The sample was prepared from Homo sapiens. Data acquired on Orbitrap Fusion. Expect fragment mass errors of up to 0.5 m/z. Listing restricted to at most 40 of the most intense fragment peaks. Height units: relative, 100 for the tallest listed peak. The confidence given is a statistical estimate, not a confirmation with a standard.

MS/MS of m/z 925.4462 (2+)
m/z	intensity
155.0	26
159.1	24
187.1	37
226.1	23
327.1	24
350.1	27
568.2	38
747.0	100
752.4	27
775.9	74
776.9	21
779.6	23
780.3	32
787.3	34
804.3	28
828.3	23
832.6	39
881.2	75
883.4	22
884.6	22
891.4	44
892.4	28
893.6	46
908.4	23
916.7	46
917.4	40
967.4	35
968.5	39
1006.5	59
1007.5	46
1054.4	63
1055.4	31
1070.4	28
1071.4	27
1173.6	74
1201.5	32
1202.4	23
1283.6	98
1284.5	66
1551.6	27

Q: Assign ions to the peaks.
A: 155.0 y1, 226.1 y2, 327.1 y3, 967.4 y9, 1054.4 y10, 1201.5 y11, 775.9 y14^2, 832.6 y15^2, 187.1 b2, 883.4 b8, 159.1 a2, 916.7 precursor-18^2, 917.4 precursor-17^2, 1055.4 y10 M+1, 1202.4 y11 M+1

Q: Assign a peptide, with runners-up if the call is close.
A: {"SVLPDHFSPENANDTAK[+8.0142]": "confident"}

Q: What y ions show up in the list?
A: y1, y2, y3, y9, y10, y11, y14 and y15.

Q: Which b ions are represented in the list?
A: b2 and b8.